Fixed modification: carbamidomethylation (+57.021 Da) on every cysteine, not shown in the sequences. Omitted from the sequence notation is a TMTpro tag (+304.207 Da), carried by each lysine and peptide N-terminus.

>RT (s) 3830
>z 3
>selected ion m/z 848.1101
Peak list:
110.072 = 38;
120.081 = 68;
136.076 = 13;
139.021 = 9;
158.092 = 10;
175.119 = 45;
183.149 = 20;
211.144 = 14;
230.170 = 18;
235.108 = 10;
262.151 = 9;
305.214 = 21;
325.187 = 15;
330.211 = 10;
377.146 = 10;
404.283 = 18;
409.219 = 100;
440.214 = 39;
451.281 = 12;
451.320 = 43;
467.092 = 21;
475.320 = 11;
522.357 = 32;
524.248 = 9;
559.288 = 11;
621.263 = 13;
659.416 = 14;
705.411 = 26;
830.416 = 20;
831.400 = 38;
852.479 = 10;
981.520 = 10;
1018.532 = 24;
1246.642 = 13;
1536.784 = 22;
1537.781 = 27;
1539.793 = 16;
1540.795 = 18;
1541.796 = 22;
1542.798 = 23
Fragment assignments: 120.08 -> immonium F, 451.32 -> y1, 110.07 -> immonium H, 522.36 -> y2, 705.41 -> b4, 305.21 -> intact tag, 404.28 -> b1, 659.42 -> y3, 475.32 -> b2, 981.52 -> b6, 330.21 -> y3^2, 852.48 -> b5
Call: VATEFESFSFDATFHAK
Probability: 99%
Mods: only the fixed ones
Elemental formula: C106[13C]14H174N22[15N]4O34
Bond coverage: 8 of 16
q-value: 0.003
Protein: Caspase-3 (CASP3, P42574)
Species: Homo sapiens

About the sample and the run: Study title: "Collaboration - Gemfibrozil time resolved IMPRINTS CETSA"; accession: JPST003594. The sample analysed here came from Homo sapiens. Conditions of this sample: strain: PC3; fraction: 12. Proteins were subjected to digestion with trypsin. Recorded with HCD fragmentation (instrument: Q Exactive).